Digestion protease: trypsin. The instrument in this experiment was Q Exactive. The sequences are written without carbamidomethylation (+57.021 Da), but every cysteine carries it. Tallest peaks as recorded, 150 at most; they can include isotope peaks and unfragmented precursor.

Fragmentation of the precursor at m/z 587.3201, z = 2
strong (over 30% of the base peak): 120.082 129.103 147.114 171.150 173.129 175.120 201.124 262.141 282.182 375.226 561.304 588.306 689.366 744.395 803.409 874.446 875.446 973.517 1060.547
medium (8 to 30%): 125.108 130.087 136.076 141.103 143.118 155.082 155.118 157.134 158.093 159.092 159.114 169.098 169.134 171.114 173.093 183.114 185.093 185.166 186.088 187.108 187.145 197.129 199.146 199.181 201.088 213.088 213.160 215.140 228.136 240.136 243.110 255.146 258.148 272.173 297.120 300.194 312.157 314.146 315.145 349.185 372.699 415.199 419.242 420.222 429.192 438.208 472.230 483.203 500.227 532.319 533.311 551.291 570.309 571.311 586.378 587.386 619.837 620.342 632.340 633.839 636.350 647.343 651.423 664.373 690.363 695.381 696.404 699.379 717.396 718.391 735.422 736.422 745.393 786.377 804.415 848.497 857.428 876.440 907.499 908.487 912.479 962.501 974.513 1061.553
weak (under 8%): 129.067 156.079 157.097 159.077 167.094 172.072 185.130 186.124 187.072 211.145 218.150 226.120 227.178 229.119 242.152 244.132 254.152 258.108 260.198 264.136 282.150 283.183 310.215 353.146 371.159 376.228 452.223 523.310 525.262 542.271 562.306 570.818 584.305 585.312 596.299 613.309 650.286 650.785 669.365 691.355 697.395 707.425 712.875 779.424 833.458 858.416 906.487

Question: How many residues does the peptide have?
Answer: Its length is 11 residues.

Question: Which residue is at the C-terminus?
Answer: Lysine, symbol K.

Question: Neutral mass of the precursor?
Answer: (m/z − 1.00728) × 2 = 1172.626 Da.

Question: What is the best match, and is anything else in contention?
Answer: LSVANGAWIDK
P(correct): 99%

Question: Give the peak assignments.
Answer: 147.114 y1, 262.141 y2, 375.226 y3, 561.304 y4, 632.340 y5, 689.366 y6, 803.409 y7, 874.446 y8, 973.517 y9, 1060.547 y10, 201.124 b2, 300.194 b3, 129.103 y1-H2O, 130.087 y1-NH3, 244.132 y2-H2O, 786.377 y7-NH3, 857.428 y8-NH3, 183.114 b2-H2O, 282.182 b3-H2O, 596.299 b7-NH3, 173.129 a2, 240.136 int. SVA-H2O, 243.110 int. ANG, 258.148 int. SVA, 314.146 int. ANGA, 315.145 int. GAW, 415.199 int. WID, 429.192 int. NGAW, 159.092 imm W, 283.183 b3-H2O isotope, 376.228 y3 isotope, 562.306 y4 isotope, 690.363 y6 isotope, 804.415 y7 isotope, 875.446 y8 isotope, 974.513 y9 isotope, 1061.553 y10 isotope